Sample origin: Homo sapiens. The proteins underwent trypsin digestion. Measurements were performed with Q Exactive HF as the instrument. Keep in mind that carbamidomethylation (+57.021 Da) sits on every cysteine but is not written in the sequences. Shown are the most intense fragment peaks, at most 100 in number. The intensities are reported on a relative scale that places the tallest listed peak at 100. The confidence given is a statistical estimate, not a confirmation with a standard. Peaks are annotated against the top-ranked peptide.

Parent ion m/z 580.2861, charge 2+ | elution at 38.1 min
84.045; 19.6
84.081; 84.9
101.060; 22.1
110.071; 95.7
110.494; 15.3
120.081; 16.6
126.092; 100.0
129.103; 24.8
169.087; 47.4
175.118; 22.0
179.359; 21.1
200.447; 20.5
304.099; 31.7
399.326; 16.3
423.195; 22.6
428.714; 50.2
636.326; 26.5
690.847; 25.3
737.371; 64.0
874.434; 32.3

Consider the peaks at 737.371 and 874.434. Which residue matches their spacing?
Here the gap is 137.063, a match for histidine (H) with its residue mass of 137.059.

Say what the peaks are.
imm. Q-NH3: 84.045
imm. H: 110.071
imm. F: 120.081
imm. K(ac)-NH3: 126.092
y1: 175.118
b3: 423.195
y6-H2O^2+: 428.714
y4: 636.326
y5: 737.371
y6: 874.434

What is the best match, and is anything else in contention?
DK(+42.01)HTQFWR - 0.99

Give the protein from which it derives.
ADP/ATP translocase 3 (SLC25A6, P12236), residues 104 to 111.

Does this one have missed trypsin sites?
Missed sites: 0.